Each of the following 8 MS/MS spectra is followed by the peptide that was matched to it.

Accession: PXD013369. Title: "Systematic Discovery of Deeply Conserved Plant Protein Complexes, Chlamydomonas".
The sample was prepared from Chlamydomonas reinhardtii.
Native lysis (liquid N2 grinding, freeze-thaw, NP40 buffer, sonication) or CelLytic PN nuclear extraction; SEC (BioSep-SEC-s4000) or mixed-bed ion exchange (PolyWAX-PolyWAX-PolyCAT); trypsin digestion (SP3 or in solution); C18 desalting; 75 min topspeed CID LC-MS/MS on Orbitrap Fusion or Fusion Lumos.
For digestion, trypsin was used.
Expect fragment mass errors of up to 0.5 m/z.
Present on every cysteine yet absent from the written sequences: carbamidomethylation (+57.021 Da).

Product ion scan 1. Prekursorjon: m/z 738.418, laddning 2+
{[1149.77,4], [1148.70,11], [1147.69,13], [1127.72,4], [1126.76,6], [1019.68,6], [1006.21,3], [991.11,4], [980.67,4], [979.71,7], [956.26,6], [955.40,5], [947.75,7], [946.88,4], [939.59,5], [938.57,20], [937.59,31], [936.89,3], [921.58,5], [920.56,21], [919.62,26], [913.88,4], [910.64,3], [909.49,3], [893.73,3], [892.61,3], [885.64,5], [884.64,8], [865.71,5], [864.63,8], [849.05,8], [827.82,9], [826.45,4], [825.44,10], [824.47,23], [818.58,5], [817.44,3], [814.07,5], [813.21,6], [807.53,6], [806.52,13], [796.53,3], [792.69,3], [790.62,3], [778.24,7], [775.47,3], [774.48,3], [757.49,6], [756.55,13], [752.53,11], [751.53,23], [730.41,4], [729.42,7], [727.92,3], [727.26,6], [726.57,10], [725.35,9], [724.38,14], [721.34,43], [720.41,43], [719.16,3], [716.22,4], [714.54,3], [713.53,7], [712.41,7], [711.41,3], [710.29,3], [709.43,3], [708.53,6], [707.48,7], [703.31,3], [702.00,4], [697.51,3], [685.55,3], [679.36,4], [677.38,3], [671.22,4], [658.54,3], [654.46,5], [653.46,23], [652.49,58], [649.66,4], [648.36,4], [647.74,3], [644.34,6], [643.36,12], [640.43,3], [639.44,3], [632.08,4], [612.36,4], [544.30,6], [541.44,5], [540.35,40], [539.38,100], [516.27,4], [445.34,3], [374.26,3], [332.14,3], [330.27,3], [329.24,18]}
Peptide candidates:
* YSVFDLVLPLPGR [0.99]
Peak assignments: [(329.24, "y3"), (539.38, "y5"), (652.49, "y6"), (751.53, "y7"), (864.63, "y8"), (979.71, "y9"), (1126.76, "y10"), (612.36, "b5"), (824.47, "b7"), (937.59, "b8"), (1147.69, "b10"), (332.14, "b3-H2O"), (707.48, "b6-H2O"), (806.52, "b7-H2O"), (919.62, "b8-H2O"), (540.35, "y5 13C"), (653.46, "y6 13C"), (752.53, "y7 13C"), (807.53, "b7-H2O 13C"), (825.44, "b7 13C"), (865.71, "y8 13C"), (938.57, "b8 13C"), (980.67, "y9 13C"), (1127.72, "y10 13C"), (1148.70, "b10 13C")]

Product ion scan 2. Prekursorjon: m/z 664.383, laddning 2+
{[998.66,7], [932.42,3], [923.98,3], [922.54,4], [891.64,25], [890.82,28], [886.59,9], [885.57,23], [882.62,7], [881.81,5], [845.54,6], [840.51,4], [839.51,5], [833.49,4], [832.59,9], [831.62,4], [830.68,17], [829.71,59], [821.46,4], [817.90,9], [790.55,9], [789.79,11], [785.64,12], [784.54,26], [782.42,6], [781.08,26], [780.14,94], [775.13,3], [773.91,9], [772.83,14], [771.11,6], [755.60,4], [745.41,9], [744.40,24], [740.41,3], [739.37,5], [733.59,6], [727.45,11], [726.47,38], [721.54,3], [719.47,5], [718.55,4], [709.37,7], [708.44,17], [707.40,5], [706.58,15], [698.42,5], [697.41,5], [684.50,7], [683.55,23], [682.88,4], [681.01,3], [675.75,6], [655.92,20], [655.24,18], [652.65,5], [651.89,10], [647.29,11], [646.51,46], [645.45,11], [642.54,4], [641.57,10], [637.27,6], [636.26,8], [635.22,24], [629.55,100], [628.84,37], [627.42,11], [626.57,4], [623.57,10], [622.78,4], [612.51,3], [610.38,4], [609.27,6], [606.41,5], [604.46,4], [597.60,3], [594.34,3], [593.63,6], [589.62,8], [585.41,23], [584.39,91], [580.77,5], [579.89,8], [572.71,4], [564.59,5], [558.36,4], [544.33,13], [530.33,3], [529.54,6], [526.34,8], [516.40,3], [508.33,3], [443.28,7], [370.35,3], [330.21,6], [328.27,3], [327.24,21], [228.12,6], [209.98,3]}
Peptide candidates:
* SLELTTVPAALGR [0.99]
Peak assignments: [(584.39, "y6"), (683.55, "y7"), (784.54, "y8"), (885.57, "y9"), (998.66, "y10"), (330.21, "b3"), (443.28, "b4"), (544.33, "b5"), (645.45, "b6"), (744.40, "b7"), (327.24, "y3-H2O"), (526.34, "b5-H2O"), (627.42, "b6-H2O"), (726.47, "b7-H2O"), (516.40, "a5"), (585.41, "y6 13C"), (684.50, "y7 13C"), (727.45, "b7-H2O 13C"), (745.41, "b7 13C"), (785.64, "y8 13C"), (886.59, "y9 13C")]

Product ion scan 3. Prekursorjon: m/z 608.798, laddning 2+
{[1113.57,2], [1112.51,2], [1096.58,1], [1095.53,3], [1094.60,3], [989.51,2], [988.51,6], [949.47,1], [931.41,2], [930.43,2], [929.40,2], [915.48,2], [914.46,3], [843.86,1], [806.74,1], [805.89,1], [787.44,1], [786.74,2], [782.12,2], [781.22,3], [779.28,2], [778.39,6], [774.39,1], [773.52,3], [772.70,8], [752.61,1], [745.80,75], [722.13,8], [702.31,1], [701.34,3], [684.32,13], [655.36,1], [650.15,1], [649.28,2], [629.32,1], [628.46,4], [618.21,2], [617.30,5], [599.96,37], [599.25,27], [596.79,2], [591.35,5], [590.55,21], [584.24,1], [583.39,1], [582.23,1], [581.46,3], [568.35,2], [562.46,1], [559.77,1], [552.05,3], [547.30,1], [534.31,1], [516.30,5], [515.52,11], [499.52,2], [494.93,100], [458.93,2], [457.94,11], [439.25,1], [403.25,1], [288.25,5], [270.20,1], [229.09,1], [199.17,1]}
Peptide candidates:
* LDPIEDMDIR [0.99]
Peak assignments: [(288.25, "y2"), (649.28, "y5"), (778.39, "y6"), (988.51, "y8"), (494.93, "y8 2+"), (568.35, "b5"), (929.40, "b8"), (599.96, "prec-H2O 2+"), (650.15, "y5 13C"), (779.28, "y6 13C"), (930.43, "b8 13C"), (989.51, "y8 13C")]

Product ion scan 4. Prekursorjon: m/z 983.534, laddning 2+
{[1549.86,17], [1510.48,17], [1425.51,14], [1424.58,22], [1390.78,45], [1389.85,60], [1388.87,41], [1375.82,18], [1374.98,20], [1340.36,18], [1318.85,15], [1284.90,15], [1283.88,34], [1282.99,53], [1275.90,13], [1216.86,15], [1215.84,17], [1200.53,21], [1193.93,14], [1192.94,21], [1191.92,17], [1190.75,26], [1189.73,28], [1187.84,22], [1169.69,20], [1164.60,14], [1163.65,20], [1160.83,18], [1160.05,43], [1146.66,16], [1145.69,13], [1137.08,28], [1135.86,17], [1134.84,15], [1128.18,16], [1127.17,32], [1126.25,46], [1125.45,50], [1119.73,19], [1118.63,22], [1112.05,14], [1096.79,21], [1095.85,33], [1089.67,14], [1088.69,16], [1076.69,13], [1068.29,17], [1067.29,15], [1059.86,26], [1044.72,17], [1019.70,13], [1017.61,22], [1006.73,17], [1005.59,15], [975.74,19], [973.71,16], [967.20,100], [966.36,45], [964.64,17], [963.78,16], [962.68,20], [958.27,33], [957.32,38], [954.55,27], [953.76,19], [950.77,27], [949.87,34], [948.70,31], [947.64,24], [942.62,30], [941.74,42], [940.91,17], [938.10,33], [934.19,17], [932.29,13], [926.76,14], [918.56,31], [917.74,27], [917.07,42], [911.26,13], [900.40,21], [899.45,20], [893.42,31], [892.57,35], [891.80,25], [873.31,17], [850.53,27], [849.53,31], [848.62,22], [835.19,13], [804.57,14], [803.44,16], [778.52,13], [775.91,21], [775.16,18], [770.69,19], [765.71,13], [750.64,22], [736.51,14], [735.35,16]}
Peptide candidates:
* ALHDVLQNIIATTSAEAAK [0.90]
Peak assignments: [(778.52, "y8"), (849.53, "y9"), (962.68, "y10"), (1189.73, "y12"), (963.78, "y10 13C"), (1190.75, "y12 13C")]

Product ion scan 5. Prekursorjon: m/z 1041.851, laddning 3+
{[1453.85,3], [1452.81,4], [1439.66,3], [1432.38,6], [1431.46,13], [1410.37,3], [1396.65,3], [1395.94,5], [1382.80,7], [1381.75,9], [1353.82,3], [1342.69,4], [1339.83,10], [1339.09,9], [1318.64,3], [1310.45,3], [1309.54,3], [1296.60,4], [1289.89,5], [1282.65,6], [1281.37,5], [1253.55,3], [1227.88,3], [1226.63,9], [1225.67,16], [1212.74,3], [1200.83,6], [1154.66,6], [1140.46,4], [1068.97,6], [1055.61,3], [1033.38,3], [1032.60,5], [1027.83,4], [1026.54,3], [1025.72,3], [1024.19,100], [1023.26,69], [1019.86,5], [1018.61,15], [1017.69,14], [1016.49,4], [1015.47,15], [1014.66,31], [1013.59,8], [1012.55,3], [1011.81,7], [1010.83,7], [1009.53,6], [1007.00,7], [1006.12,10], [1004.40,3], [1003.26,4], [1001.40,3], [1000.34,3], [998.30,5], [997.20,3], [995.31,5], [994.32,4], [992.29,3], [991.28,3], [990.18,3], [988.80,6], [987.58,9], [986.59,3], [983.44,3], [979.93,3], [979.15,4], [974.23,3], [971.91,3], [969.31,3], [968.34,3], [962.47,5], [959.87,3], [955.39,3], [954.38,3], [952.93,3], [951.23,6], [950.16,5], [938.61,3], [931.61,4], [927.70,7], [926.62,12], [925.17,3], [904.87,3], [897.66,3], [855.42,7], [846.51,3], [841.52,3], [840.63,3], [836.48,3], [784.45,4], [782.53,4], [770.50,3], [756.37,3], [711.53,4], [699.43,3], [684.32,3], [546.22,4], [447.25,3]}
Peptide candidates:
* EAAAAEVAAAAEVAGVAEAEAAGVGAAEAVVLADE [0.90]
Peak assignments: [(447.25, "y4"), (987.58, "y10"), (1342.69, "y15"), (784.45, "b9"), (855.42, "b10"), (926.62, "b11"), (1055.61, "b12"), (1154.66, "b13"), (1225.67, "b14"), (1282.65, "b15"), (1381.75, "b16"), (1452.81, "b17"), (1339.09, "b31 2+"), (1431.46, "b33 2+"), (927.70, "b11 13C"), (1226.63, "b14 13C"), (1382.80, "b16 13C")]

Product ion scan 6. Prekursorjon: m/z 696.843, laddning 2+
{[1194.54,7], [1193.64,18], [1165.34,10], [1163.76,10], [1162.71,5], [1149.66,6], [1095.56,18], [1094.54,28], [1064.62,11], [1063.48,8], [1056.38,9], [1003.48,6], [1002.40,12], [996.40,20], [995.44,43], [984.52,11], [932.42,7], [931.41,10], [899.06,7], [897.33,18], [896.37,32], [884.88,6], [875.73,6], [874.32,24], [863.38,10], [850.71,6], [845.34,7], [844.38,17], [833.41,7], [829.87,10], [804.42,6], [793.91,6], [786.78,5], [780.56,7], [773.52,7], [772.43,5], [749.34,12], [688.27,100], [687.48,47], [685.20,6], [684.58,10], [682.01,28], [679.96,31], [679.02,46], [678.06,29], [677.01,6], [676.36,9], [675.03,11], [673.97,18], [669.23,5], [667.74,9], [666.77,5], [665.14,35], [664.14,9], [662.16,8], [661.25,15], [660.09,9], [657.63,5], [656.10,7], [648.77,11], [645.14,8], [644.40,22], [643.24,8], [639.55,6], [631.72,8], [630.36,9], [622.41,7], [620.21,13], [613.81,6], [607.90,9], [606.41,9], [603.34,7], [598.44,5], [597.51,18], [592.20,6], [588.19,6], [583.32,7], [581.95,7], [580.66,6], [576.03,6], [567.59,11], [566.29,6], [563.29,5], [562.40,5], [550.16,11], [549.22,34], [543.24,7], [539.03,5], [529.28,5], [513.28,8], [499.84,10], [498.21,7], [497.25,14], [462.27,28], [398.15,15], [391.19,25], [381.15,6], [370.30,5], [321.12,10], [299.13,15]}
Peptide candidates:
* AQVVVM(ox)EASASER [0.99]
Peak assignments: [(391.19, "y3"), (462.27, "y4"), (549.22, "y5"), (620.21, "y6"), (749.34, "y7"), (896.37, "y8"), (995.44, "y9"), (1094.54, "y10"), (1193.64, "y11"), (597.51, "y11 2+"), (299.13, "b3"), (398.15, "b4"), (497.25, "b5"), (644.40, "b6"), (773.52, "b7"), (844.38, "b8"), (931.41, "b9"), (1002.40, "b10"), (603.34, "y6-NH3"), (381.15, "b4-NH3"), (984.52, "b10-H2O"), (370.30, "a4"), (688.27, "prec-H2O 2+"), (550.16, "y5 13C"), (845.34, "b8 13C"), (897.33, "y8 13C"), (932.42, "b9 13C"), (996.40, "y9 13C"), (1003.48, "b10 13C"), (1095.56, "y10 13C"), (1194.54, "y11 13C")]

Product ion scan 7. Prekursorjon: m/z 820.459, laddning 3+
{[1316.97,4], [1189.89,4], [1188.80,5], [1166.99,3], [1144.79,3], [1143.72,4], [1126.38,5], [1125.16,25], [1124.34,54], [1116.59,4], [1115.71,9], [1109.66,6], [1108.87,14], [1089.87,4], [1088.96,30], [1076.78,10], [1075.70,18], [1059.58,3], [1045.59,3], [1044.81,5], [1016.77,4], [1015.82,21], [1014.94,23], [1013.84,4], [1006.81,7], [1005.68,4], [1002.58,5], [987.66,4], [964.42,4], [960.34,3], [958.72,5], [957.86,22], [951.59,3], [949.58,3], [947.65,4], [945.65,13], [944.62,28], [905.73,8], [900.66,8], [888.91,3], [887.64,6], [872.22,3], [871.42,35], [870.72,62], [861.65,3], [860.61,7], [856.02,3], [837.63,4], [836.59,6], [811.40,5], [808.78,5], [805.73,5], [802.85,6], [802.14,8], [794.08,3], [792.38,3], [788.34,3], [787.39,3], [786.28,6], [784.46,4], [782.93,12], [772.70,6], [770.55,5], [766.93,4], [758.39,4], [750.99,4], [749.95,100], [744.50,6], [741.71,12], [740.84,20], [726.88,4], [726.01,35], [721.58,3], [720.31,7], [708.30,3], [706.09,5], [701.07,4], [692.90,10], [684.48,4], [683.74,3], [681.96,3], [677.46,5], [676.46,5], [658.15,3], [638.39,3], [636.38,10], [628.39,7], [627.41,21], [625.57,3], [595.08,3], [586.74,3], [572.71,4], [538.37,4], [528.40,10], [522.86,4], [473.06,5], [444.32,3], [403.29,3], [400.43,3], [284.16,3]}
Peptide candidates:
* LVAFDNQKQVQIMGFLVQRPK [0.99]
Peak assignments: [(528.40, "y4"), (627.41, "y5"), (887.64, "y7"), (944.62, "y8"), (1075.70, "y9"), (1188.80, "y10"), (836.59, "y14 2+"), (900.66, "y15 2+"), (1014.94, "y17 2+"), (1088.96, "y18 2+"), (726.01, "y18 3+"), (1124.34, "y19 2+"), (782.93, "y20 3+"), (284.16, "b3"), (1143.72, "b10"), (636.38, "b11 2+"), (692.90, "b12 2+"), (1108.87, "b19 2+"), (957.86, "y16 2+ or b17-H2O 2+"), (628.39, "y5 13C"), (945.65, "y8 13C"), (1076.78, "y9 13C"), (1144.79, "b10 13C"), (1189.89, "y10 13C")]

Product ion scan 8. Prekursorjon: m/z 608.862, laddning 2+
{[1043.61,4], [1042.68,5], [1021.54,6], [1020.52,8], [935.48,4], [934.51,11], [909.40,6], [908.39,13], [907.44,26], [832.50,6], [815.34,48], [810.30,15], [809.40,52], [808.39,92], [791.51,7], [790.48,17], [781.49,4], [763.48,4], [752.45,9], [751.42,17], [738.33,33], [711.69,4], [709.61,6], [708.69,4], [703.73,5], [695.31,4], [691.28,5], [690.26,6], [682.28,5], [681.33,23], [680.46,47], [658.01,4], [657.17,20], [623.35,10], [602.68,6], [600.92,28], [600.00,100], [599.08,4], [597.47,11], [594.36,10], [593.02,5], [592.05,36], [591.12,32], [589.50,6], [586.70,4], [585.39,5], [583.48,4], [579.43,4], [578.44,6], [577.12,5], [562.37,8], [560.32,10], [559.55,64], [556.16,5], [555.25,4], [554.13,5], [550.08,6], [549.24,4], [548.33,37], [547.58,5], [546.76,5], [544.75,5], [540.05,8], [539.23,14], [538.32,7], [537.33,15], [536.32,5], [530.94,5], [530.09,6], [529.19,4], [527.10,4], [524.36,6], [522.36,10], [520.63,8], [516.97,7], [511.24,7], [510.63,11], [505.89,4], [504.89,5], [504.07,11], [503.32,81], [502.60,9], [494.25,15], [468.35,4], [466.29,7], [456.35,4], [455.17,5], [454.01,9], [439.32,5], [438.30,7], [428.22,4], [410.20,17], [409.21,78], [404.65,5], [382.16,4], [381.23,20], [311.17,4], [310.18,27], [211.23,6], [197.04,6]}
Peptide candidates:
* VPLVGAGTIPHR [0.99]
Peak assignments: [(522.36, "y4"), (623.35, "y5"), (680.46, "y6"), (751.42, "y7"), (808.39, "y8"), (907.44, "y9"), (1020.52, "y10"), (559.55, "y11 2+"), (197.04, "b2"), (310.18, "b3"), (466.29, "b5"), (537.33, "b6"), (594.36, "b7"), (695.31, "b8"), (1042.68, "b11"), (790.48, "b9-H2O"), (381.23, "a4"), (438.30, "a5"), (409.21, "y3 or b4"), (600.00, "prec-H2O 2+"), (538.32, "b6 13C"), (681.33, "y6 13C"), (752.45, "y7 13C"), (791.51, "b9-H2O 13C"), (809.40, "y8 13C"), (908.39, "y9 13C"), (1021.54, "y10 13C"), (1043.61, "b11 13C")]